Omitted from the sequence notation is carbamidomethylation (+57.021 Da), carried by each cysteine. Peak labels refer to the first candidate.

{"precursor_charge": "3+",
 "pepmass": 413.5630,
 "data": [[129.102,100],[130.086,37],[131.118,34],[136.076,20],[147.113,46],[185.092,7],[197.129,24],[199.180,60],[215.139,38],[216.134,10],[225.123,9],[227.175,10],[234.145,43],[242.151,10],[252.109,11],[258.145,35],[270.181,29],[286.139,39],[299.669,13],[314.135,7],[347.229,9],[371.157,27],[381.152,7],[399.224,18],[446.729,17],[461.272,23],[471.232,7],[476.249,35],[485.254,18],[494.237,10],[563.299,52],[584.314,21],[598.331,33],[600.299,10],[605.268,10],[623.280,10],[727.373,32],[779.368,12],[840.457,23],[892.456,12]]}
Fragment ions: 147.11 -> y1 +K | 234.15 -> y2 +S | 347.23 -> y3 +L | 461.27 -> y4 +N | 598.33 -> y5 +H | 299.67 -> y5++ | 727.37 -> y6 +E | 840.46 -> y7 +I | 485.25 -> y8++ +E | 563.30 -> y9++ +K(fo) | 270.18 -> b2 +LK(fo) | 399.22 -> b3 +E | 892.46 -> b7 | 446.73 -> b7++ | 129.10 -> y1-H2O | 130.09 -> y1-NH3 | 216.13 -> y2-H2O | 476.25 -> y8-H2O++ | 252.11 -> internal HN | 258.15 -> internal K(fo)E-CO | 286.14 -> internal K(fo)E | 381.15 -> internal EHN | 494.24 -> internal IEHN
First choice: LK(fo)EIEHNLSK, 0.85
Mods: formylation on K2
Chemical formula: C54H91N15O18
Error: +0.4 ppm
Intensity explained: 68%
Organism: Homo sapiens
Order taken from the database: none

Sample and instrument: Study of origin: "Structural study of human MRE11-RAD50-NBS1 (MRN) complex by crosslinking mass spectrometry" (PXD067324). The sample material stems from Homo sapiens. The sample: material: purified recombinant MRN complex with ATM and DNA; strain: Expi293F (expression host); treatment: BS3 crosslinking with 80 bp dsDNA, ATP and ATM; extract: in-gel trypsin digest. Digestion enzyme: trypsin. Instrument | Orbitrap Exploris 480. Peaks come from MaxQuant's processed lists, in which most multiply charged fragments are given as 1+.